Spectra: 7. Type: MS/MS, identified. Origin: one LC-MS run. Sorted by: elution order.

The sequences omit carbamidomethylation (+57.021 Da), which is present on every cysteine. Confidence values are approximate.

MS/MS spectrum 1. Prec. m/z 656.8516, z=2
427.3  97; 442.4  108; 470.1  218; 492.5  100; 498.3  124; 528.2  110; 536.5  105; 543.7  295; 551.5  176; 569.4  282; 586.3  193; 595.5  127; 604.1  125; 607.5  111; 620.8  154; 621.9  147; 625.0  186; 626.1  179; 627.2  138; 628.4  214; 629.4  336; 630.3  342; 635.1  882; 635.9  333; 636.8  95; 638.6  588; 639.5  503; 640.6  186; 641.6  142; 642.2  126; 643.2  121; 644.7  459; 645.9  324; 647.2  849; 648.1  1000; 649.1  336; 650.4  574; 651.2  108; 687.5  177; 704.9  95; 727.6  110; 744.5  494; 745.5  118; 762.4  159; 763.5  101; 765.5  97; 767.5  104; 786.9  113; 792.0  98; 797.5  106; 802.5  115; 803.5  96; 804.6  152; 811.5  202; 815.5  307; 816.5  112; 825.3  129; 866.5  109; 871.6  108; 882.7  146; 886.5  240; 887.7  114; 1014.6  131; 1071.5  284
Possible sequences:
1) VGAAGAAAGTGSGPLR (0.99)
Modified residues: none; Bond coverage: 8 of 15
Matched peaks:
  442.4 y4
  586.3 y6
  687.5 y7
  744.5 y8
  815.5 y9
  886.5 y10
  1014.6 y12
  607.5 y15++
  427.3 b6
  498.3 b7
  797.5 y9-H2O
  648.1 parent-H2O++
  745.5 y8 iso1
  816.5 y9 iso1

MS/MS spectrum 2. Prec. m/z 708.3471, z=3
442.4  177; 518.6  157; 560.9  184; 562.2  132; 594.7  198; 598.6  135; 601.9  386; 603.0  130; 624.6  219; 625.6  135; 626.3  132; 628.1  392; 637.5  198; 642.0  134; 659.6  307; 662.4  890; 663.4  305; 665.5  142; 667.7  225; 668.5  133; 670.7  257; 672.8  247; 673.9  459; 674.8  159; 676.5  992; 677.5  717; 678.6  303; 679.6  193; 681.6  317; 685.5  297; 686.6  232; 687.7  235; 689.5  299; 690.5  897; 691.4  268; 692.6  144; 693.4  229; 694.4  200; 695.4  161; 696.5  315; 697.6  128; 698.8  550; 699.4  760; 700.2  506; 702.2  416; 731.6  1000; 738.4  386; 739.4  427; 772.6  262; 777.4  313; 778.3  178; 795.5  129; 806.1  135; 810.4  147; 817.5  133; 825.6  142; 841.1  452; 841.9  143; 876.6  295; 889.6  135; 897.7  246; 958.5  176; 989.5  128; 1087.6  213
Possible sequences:
1) LSELHCEKLHVDPENFR (0.95)
Modified residues: only the fixed ones; Bond coverage: 7 of 16
Matched peaks:
  662.4 y5
  777.4 y6
  876.6 y7
  628.1 y10++
  772.6 y12++
  841.1 y13++
  897.7 y14++
  624.6 b10++
  673.9 b11++
  731.6 b12++
  663.4 y5 iso1
  778.3 y6 iso1

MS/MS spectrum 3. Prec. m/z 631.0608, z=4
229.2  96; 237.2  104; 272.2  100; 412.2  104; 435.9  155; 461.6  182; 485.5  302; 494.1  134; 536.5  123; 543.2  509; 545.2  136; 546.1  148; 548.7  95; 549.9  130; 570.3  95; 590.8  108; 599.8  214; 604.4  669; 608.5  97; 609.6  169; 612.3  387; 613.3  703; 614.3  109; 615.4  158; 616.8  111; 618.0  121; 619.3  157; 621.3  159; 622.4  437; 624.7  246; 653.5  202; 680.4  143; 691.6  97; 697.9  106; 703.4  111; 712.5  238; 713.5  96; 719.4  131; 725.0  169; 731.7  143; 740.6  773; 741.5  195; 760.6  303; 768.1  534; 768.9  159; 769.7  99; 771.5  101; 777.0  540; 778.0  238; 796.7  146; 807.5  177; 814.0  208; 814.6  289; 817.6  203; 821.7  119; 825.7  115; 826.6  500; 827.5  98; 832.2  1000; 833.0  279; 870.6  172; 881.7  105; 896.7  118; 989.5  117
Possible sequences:
1) KLQIQCVVEDDKVGTDM(ox)LEER (0.90)
Modified residues: oxidation on M17; Bond coverage: 5 of 20
Matched peaks:
  546.1 y4
  712.5 y12++
  777.0 y13++
  826.6 y14++
  771.5 b6
  870.6 b7
  435.9 b7++
  485.5 b8++
  549.9 b9++

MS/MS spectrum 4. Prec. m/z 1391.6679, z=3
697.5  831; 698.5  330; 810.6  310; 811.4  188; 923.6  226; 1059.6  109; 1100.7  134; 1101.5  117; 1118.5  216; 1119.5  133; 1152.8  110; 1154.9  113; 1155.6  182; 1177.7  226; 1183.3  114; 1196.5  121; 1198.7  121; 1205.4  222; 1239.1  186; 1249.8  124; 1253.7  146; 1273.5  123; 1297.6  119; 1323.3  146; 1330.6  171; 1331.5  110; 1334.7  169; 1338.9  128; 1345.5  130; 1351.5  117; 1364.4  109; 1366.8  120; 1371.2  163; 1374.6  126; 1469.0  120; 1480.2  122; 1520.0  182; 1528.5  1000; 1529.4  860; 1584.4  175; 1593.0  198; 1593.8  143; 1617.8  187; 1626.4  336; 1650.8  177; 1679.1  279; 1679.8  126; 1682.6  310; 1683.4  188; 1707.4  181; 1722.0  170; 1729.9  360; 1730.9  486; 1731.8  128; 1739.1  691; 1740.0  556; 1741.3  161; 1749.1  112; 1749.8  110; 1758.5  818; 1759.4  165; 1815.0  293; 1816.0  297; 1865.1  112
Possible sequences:
1) VSM(ox)LVLGTGDEPPPEEQNHDNDSDDVESNLLLPAGIALR (0.90)
Modified residues: oxidation on M3; Bond coverage: 9 of 38
Matched peaks:
  697.5 y7
  810.6 y8
  923.6 y9
  1366.8 y13
  1253.7 y23++
  1528.5 y28++
  1593.0 y29++
  1118.5 b11
  1196.5 b22++
  1469.0 b27++
  1682.6 b31++
  1739.1 b32++
  1345.5 b25-H2O++
  1100.7 y30+++ or b11-H2O
  1650.8 y30++ or b16-NH3
  698.5 y7 iso1
  811.4 y8 iso1
  1119.5 b11 iso1

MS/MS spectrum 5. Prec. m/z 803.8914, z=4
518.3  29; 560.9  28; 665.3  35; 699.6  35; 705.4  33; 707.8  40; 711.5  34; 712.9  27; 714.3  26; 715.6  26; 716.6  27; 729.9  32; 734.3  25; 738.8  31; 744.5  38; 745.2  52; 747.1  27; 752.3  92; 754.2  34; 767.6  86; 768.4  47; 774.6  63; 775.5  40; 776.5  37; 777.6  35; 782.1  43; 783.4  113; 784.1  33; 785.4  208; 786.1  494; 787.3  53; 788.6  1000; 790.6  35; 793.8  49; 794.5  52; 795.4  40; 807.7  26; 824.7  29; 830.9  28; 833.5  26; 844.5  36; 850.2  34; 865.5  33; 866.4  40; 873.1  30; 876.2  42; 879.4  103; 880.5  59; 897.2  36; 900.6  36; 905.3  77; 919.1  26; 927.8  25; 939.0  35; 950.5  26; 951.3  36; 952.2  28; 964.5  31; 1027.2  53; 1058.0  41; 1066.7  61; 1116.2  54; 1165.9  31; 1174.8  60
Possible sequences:
1) QLYEEEIRELQSQISDTSVVLSM(ox)DNNR (0.90)
Modified residues: oxidation on M23; Bond coverage: 5 of 26
Matched peaks:
  518.3 y4
  665.3 y5
  752.3 y6
  865.5 y7
  964.5 y8

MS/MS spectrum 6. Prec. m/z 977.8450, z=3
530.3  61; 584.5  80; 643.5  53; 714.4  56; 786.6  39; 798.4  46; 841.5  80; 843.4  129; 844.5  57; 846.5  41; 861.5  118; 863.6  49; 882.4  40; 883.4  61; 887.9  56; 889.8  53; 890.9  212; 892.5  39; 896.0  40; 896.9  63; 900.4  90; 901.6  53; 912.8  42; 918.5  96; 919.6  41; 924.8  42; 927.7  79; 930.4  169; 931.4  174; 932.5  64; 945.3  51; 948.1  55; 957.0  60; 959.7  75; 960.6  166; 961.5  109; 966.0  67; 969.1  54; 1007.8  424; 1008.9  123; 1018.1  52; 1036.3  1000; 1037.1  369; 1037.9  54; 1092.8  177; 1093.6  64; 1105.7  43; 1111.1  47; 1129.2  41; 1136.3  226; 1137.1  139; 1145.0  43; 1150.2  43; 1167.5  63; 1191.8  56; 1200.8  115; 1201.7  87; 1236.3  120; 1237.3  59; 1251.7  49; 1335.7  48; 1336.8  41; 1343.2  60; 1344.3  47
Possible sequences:
1) VFTLAESLGGFESLAELPAIM(ox)THASVPK (0.90)
Modified residues: oxidation on M21; Bond coverage: 9 of 27
Matched peaks:
  1167.5 y11
  1007.8 y19++
  1036.3 y20++
  1092.8 y21++
  1136.3 y22++
  1200.8 y23++
  1236.3 y24++
  1343.2 y26++
  861.5 b8
  918.5 b9
  931.4 b18++
  843.4 b8-H2O
  900.4 b9-H2O
  844.5 b8-H2O iso1
  901.6 b9-H2O iso1
  919.6 b9 iso1

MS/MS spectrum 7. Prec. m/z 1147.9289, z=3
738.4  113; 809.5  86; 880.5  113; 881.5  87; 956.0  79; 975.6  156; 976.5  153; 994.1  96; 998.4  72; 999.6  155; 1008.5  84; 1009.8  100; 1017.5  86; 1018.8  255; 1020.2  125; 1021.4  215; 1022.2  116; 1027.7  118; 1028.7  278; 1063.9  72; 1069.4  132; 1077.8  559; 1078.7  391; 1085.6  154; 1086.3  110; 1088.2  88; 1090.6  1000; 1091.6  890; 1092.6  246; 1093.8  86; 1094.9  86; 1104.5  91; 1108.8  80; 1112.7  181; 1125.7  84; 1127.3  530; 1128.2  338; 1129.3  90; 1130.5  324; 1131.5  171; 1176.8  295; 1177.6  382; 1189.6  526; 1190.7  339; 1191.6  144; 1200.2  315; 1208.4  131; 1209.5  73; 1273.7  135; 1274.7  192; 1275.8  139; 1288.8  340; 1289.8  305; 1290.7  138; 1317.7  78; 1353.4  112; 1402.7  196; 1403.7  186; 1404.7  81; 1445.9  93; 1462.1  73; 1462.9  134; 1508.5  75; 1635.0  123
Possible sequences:
1) ALQDPNVAAFM(ox)VEPIQGEAGVVVPDLGYLTGVR (0.90)
Modified residues: oxidation on M11; Bond coverage: 9 of 32
Matched peaks:
  1090.6 y10
  1189.6 y11
  1288.8 y12
  1085.6 y21++
  1208.4 y23++
  738.4 b7
  809.5 b8
  880.5 b9
  1027.7 b10
  1273.7 b12
  1402.7 b13
  1077.8 b21++
  1127.3 b22++
  1176.8 b23++
  975.6 y9-H2O
  999.6 b19++ or a10
  1190.7 y11 iso1
  1289.8 y12 iso1
  1403.7 b13 iso1

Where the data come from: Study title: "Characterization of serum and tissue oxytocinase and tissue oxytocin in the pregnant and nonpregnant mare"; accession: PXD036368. The biological source of the sample is Equus caballus. Peptides were generated by digestion with trypsin. Data were collected on Orbitrap Fusion. Expect fragment mass errors of up to 0.5 m/z.